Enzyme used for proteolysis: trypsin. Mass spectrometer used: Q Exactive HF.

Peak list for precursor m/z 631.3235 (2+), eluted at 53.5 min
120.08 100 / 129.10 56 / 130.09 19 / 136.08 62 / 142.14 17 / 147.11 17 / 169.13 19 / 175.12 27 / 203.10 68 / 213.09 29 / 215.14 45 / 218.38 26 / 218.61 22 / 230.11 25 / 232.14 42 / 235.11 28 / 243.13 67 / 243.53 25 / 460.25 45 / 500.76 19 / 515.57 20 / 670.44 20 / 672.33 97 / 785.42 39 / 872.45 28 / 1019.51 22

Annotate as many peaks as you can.
m/z 175.12: y1
m/z 232.14: y2
m/z 460.25: y4
m/z 672.33: y6
m/z 785.42: y7
m/z 872.45: y8
m/z 1019.51: y9
m/z 243.13: b2
m/z 215.14: a2
m/z 213.09: int. PD
m/z 235.11: int. FS
m/z 120.08: immonium F

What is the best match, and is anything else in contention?
IEFSLPDVEGR - 0.99

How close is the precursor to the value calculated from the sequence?
The calculated value is m/z 631.3248, and the resulting error is -2.0 ppm.

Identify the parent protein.
26S proteasome regulatory subunit 7 homolog (ABL_08655, A0A100IRG2, Aspergillus niger), residues 347 to 357; the same sequence is also encoded elsewhere (other genes: 2).

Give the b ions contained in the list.
b2.

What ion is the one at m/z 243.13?
That peak, m/z 243.13, is b2: the first 2 residues (IE), charge 1+.